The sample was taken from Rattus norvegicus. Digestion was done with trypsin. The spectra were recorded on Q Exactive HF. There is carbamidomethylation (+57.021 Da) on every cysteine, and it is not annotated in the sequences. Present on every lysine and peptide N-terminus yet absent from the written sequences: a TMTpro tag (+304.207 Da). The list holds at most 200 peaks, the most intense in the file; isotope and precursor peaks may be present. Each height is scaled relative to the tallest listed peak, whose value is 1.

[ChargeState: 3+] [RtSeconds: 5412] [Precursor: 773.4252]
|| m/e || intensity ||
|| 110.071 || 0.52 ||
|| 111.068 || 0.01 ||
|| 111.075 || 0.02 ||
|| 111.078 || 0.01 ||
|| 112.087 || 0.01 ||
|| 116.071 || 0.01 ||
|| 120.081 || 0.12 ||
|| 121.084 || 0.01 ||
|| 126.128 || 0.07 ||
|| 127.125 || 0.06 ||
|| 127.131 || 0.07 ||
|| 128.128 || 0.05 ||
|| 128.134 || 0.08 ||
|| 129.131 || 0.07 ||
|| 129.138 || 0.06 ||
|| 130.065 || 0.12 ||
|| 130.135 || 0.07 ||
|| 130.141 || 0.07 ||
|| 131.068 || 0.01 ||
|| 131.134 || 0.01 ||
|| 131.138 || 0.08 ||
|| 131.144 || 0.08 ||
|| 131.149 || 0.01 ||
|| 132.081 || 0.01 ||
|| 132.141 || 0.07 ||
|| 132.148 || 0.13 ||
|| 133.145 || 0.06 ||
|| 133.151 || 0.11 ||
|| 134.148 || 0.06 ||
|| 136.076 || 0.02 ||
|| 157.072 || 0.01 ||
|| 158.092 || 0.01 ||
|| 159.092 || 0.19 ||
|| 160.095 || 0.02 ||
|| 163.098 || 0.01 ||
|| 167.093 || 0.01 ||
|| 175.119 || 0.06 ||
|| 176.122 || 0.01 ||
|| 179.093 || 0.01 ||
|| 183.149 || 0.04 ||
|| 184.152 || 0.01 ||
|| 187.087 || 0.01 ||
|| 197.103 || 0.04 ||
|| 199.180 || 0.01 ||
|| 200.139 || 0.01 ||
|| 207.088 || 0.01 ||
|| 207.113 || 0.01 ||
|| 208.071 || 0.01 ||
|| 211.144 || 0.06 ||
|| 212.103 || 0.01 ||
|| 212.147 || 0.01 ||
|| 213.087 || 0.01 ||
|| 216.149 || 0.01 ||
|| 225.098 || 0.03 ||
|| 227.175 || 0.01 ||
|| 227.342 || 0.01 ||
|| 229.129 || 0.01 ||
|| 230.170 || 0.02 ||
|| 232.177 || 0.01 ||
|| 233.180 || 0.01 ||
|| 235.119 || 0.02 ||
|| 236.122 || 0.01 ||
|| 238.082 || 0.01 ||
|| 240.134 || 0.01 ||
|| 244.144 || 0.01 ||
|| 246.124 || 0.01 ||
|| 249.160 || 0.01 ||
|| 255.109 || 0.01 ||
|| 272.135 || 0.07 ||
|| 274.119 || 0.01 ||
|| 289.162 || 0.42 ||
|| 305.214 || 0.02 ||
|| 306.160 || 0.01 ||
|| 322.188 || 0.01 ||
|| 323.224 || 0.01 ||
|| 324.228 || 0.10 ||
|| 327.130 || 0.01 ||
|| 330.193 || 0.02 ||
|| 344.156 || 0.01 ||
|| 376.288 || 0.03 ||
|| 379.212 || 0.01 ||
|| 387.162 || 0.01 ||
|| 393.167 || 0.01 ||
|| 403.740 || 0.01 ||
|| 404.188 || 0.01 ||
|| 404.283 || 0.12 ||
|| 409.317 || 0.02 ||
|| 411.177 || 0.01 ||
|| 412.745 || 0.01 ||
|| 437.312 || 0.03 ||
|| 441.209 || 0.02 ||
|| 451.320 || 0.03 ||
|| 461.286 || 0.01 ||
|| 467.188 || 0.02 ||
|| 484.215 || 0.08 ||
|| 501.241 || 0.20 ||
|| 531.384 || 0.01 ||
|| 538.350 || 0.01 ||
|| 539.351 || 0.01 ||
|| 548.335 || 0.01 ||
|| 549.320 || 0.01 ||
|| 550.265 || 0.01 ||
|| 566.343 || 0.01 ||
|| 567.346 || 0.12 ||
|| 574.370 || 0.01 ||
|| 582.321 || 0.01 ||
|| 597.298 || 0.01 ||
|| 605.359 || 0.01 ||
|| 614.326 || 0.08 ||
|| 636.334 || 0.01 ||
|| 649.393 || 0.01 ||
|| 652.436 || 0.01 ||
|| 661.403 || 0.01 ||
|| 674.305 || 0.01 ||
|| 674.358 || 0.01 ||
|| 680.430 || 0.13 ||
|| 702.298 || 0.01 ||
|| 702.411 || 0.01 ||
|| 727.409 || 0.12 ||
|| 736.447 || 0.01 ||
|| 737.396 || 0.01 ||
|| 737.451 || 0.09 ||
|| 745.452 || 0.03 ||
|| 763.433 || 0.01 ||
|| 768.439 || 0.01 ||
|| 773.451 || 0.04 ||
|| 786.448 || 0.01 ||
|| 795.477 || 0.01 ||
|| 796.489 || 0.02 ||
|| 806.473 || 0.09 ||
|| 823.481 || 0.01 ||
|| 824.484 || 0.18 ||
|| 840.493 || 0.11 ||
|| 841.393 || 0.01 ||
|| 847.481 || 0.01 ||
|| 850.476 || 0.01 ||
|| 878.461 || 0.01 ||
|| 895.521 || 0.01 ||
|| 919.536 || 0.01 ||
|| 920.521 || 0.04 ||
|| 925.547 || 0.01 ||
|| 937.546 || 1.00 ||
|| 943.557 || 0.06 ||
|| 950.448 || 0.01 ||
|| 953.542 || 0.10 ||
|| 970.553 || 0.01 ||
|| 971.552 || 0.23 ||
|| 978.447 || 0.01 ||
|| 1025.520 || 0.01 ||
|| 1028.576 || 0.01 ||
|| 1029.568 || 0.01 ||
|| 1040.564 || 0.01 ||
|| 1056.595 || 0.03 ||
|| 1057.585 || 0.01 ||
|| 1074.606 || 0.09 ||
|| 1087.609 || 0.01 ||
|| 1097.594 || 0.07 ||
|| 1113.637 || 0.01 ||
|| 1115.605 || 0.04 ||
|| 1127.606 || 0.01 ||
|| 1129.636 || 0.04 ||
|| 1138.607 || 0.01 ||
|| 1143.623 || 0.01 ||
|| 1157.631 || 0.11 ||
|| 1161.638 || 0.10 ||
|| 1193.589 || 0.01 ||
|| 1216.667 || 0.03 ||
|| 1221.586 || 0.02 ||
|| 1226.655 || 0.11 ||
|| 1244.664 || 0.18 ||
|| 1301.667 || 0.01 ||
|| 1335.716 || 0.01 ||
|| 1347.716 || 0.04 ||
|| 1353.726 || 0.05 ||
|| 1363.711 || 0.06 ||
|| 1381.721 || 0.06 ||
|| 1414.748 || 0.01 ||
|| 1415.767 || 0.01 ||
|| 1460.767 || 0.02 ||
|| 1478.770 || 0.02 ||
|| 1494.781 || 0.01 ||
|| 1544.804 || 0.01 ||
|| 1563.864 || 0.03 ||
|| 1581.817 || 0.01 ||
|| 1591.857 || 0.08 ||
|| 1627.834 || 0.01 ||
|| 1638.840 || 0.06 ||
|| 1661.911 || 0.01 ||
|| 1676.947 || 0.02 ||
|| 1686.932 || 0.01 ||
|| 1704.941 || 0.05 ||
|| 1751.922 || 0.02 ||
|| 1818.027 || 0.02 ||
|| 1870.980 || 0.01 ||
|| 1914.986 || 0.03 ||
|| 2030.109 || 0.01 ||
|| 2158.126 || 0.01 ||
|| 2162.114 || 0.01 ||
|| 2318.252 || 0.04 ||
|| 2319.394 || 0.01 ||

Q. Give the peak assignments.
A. 175.119 -> y1 +R, 289.162 -> y2 +N, 404.188 -> y3 +D, 501.241 -> y4 +P, 614.326 -> y5 +I, 727.409 -> y6 +L, 840.493 -> y7 +L, 937.546 -> y8 +P, 1074.606 -> y9 +H, 1161.638 -> y10 +S, 1347.716 -> y11 +W, 674.358 -> y11 2+, 1494.781 -> y12 +F, 1581.817 -> y13 +S, 1638.840 -> y14 +G, 1751.922 -> y15 +I, 1914.986 -> y16 +Y, 404.283 -> b1 +V, 567.346 -> b2 +Y, 680.430 -> b3 +I, 737.451 -> b4 +G, 824.484 -> b5 +S, 971.552 -> b6 +F, 1157.631 -> b7 +W, 1244.664 -> b8 +S, 1381.721 -> b9 +H, 1478.770 -> b10 +P, 1591.857 -> b11 +L, 1704.941 -> b12 +L, 1818.027 -> b13 +I, 2030.109 -> b15 +PD, 158.092 -> y1-NH3, 272.135 -> y2-NH3, 387.162 -> y3-NH3, 484.215 -> y4-NH3, 597.298 -> y5-NH3, 919.536 -> y8-H2O, 920.521 -> y8-NH3, 1056.595 -> y9-H2O, 1057.585 -> y9-NH3, 1143.623 -> y10-H2O, 806.473 -> b5-H2O, 953.542 -> b6-H2O, 1226.655 -> b8-H2O, 1363.711 -> b9-H2O, 1460.767 -> b10-H2O, 1686.932 -> b12-H2O, 376.288 -> a1, 539.351 -> a2, 652.436 -> a3, 796.489 -> a5, 943.557 -> a6, 1129.636 -> a7, 1216.667 -> a8, 1353.726 -> a9, 1563.864 -> a11, 1676.947 -> a12, 2318.252 -> precursor, 183.149 -> int. PL-CO, 197.103 -> int. SH-CO, 199.180 -> int. LL-CO, 207.088 -> int. SH-H2O, 211.144 -> int. PL, 213.087 -> int. PD, 225.098 -> int. SH, 227.175 -> int. LL, 235.119 -> int. HP, 246.124 -> int. WS-CO, 274.119 -> int. WS, 324.228 -> int. PLL, 327.130 -> int. PDN, 393.167 -> int. WSH-H2O, 411.177 -> int. WSH, 437.312 -> int. PLLI, 461.286 -> int. HPLL, 649.393 -> int. PLLIPD, 110.071 -> imm. H, 112.087 -> imm. R-NH3, 120.081 -> imm. F, 136.076 -> imm. Y, 159.092 -> imm. W, 305.214 -> tag ion, 126.128 -> reporter, 127.125 -> reporter, 127.131 -> reporter, 128.128 -> reporter, 128.134 -> reporter, 129.131 -> reporter, 129.138 -> reporter, 130.135 -> reporter, 130.141 -> reporter, 131.134 -> reporter, 131.138 -> reporter, 131.144 -> reporter, 131.149 -> reporter, 132.141 -> reporter, 132.148 -> reporter, 133.145 -> reporter, 133.151 -> reporter, 134.148 -> reporter, 111.075 -> imm. H iso1, 121.084 -> imm. F iso1, 160.095 -> imm. W iso1, 176.122 -> y1 iso1, 184.152 -> int. PL-CO iso1, 212.147 -> int. PL iso1, 236.122 -> int. HP iso1

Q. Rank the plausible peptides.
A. VYIGSFWSHPLLIPDNR, near certain, 99%